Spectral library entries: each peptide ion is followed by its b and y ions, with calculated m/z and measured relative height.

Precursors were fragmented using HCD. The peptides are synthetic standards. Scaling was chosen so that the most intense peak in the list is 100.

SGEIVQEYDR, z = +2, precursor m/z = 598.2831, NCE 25
145.061 16 b2+
175.119 7 y1+
274.103 91 b3+
290.146 8 y2+
355.659 3 y5++
387.187 46 b4+
405.193 5 y6++
453.209 18 y3+
461.735 6 y7++
486.256 21 b5+
526.256 4 y8++
554.767 1 y9++
582.252 34 y4+
614.314 4 b6+
710.310 91 y5+
743.357 3 b7+
809.379 100 y6+
906.420 1 b8+
922.463 31 y7+
1021.447 1 b9+
1051.505 3 y8+
1108.527 1 y9+

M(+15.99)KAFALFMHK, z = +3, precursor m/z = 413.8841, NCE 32
147.113 55 y1+
208.110 4 y3++
276.138 19 b2+
281.644 20 y4++
283.144 5 b5++
284.172 100 y2+
338.186 8 y5++
347.175 25 b3+
373.705 2 y6++
415.212 56 y3+
447.239 6 y7++
494.243 35 b4+
546.805 2 y9++
547.270 9 b9++
562.281 100 y4+
565.280 62 b5+
675.365 27 y5+
678.364 10 b6+
746.402 12 y6+
893.470 3 y7+

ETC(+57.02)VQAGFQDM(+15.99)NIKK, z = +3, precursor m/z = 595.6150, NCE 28
147.113 12 y1+
231.098 9 b2+
275.208 14 y2+
325.189 1 y5++
382.702 1 y6++
388.292 2 y3+
391.128 5 b3+
446.731 7 y7++
490.197 3 b4+
502.335 3 y4+
520.266 11 y8++
548.776 48 y9++
584.295 90 y10++
618.255 1 b5+
648.324 100 y11++
697.858 76 y12++
764.397 19 y6+
777.874 49 y13++
828.398 5 y14++
892.456 15 y7+
1039.524 6 y8+
1096.546 18 y9+
1167.583 14 y10+
1295.641 3 y11+

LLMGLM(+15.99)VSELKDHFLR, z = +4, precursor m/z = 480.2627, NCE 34
175.119 20 y1+
218.139 2 y3++
227.175 45 b2+
286.669 8 y4++
288.203 10 y2+
344.182 5 y5++
358.216 1 b3+
382.208 2 y9+++
408.230 14 y6++
415.231 11 y10+++
415.237 11 b4+
435.271 20 y3+
464.243 6 y11+++
464.772 36 y7++
501.938 7 y12+++
520.945 6 y13+++
528.321 10 b5+
529.293 11 y8++
564.625 15 y14+++
572.330 59 y4+
572.809 100 y9++
622.343 73 y10++
675.357 2 b6+
687.357 57 y5+
695.861 50 y11++
752.403 10 y12++
774.425 2 b7+
780.914 59 y13++
815.452 33 y6+
846.434 7 y14++
928.536 18 y7+
1057.579 9 y8+
1144.611 26 y9+
1243.679 7 y10+

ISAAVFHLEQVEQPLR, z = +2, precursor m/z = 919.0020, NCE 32
175.119 15 y1+
201.123 6 b2+
272.160 18 b3+
343.198 38 b4+
385.256 28 y3+
442.266 14 b5+
513.314 28 y4+
589.334 7 b6+
624.838 45 y10++
642.357 21 y5+
698.373 41 y11++
726.393 29 b7+
741.425 18 y6+
747.907 11 y12++
783.425 15 y13++
818.944 16 y14++
839.477 14 b8+
862.460 21 y15++
869.484 34 y7+
968.520 11 b9+
998.527 88 y8+
1096.579 10 b10+
1111.611 100 y9+
1195.647 7 b11+
1248.670 99 y10+
1324.690 9 b12+
1395.738 95 y11+
1452.748 11 b13+
1494.806 18 y12+
1565.844 6 y13+
1636.881 2 y14+
1662.885 1 b15+

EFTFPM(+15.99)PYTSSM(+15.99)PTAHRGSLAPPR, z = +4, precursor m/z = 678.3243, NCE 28
175.119 5 y1+
277.118 12 b2+
378.166 13 b3+
420.570 12 y12+++
427.254 2 y8++
440.262 1 y4+
469.582 2 y13+++
495.783 4 y9++
498.593 2 y14+++
525.234 4 b4+
531.302 4 y10++
561.286 3 y16+++
581.826 4 y11++
630.352 97 y12++
647.992 38 y18+++
697.003 9 y19+++
703.870 8 y13++
729.354 100 y20+++
747.386 10 y14++
769.323 3 b6+
778.377 19 y21+++
812.060 2 y22+++
841.426 34 y16++
922.957 6 y17++
971.484 87 y18++
1045.001 2 y19++
1093.528 4 y20++

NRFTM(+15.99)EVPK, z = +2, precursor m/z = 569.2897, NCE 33
147.113 13 y1+
244.166 100 y2+
271.151 3 b2+
333.655 3 b5++
343.234 5 y3+
398.176 8 b6++
418.220 2 b3+
434.218 1 y7++
447.711 1 b7++
472.277 1 y4+
519.267 5 b4+
666.303 11 b5+
720.360 1 y6+
795.345 64 b6+
867.428 9 y7+
894.414 47 b7+

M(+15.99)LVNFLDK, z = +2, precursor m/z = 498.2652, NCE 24
147.113 8 y1+
261.127 32 b2+
262.140 16 y2+
360.195 23 b3+
368.205 2 y6++
375.224 8 y3+
424.747 1 y7++
474.238 2 b4+
522.292 9 y4+
621.307 4 b5+
636.335 51 y5+
734.391 2 b6+
735.404 100 y6+
848.488 16 y7+
849.417 2 b7+

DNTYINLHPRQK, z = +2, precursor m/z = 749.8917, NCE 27
147.113 1 y1+
230.077 13 b2+
275.171 3 y2+
331.125 24 b3+
389.738 1 y6++
431.272 6 y3+
446.759 4 y7++
494.188 16 b4+
503.301 7 y8++
528.325 100 y4+
584.833 13 y9++
607.272 8 b5+
612.810 2 b10++
635.357 14 y10++
665.384 46 y5+
676.839 7 b11++
692.378 26 y11++
721.315 6 b6+
778.468 15 y6+
834.399 14 b7+
892.511 45 y7+
971.458 30 b8+
1005.595 26 y8+
1068.511 1 b9+
1168.659 9 y9+
1224.612 3 b10+
1269.706 3 y10+
1352.671 1 b11+

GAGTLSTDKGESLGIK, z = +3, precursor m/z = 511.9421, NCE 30
129.066 24 b2+
147.113 17 y1+
159.113 4 y3++
186.087 5 b3+
260.197 3 y2+
287.135 6 b4+
317.218 4 y3+
416.250 5 y8++
473.764 2 y9++
517.334 4 y5+
524.288 11 y10++
567.804 43 y11++
624.346 34 y12++
646.377 2 y6+
674.870 15 y13++
703.380 100 y14++
831.493 3 y8+
946.520 3 y9+
1047.568 2 y10+
1134.600 5 y11+

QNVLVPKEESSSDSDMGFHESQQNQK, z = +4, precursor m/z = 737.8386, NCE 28
147.113 8 y1+
243.109 18 b2+
275.171 4 y2+
342.177 13 b3+
389.214 4 y3+
499.736 8 y8++
517.273 5 y4+
573.270 5 y9++
601.781 4 y10++
667.301 20 y11++
724.815 5 y12++
732.363 22 y6+
766.657 14 y20+++
768.331 16 y13++
799.008 100 y21+++
825.844 10 y14++
832.031 18 y22+++
869.360 16 y15++
869.726 7 y23+++
912.876 11 y16++
956.392 16 y17++
998.465 8 y8+
1020.914 13 y18++
1085.435 14 y19++
1198.009 9 y21++
1202.555 4 y10+

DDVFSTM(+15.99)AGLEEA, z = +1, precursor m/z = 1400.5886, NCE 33
219.098 2 y2+
231.061 7 b2+
330.130 100 b3+
348.140 6 y3+
477.198 41 b4+
564.230 15 b5+
589.283 9 y6+
665.278 12 b6+
736.318 10 y7+
812.313 11 b7+
837.366 5 y8+
883.350 8 b8+
940.372 14 b9+
1053.456 3 b10+